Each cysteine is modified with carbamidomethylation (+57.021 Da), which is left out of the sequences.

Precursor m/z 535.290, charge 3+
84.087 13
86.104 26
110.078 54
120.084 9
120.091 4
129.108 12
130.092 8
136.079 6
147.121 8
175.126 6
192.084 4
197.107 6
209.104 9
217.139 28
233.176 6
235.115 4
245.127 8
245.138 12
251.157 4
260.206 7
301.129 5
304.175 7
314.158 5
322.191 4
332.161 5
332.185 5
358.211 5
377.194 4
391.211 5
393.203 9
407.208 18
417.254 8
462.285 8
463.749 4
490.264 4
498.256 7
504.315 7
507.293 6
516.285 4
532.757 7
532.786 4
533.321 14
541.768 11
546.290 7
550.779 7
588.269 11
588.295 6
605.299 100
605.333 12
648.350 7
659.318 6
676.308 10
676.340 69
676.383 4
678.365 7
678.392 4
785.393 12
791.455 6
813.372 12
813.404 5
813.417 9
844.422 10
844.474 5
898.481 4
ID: RGYLDAHISSPFLK
Confidence: secure, 99%
Other contenders: n/a
Molecular formula: C74H114N20O20
Monoisotopic mass: 1602.8518 Da
Backbone bonds with an ion: 8 of 13
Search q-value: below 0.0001
Protein's organism: Helicobacter pylori
Measured neutral mass: 1602.848 Da
Residues the ladder does not order: R1-Y3, P11-F12, L13-K14
Identified fragments:
ion	m/z
b2-NH3+	197.107
int AH	209.104
int PF	245.127
y2+	260.206
int AHI	322.191
int SPF	332.161
int PFL	358.211
b3+	377.194
b7++	407.208
a4+	462.285
b8++	463.749
b4+	490.264
b9-H2O++	498.256
y4+	504.315
b10-H2O++	541.768
b10++	550.779
b5-NH3+	588.269
b5+	605.299
y11-H2O++	605.333
a6+	648.350
b6-NH3+	659.318
b6+	676.340
y6+	678.392
y7+	791.455
b7+	813.404

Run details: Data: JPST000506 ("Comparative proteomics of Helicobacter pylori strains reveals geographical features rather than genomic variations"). The sample was digested using trypsin.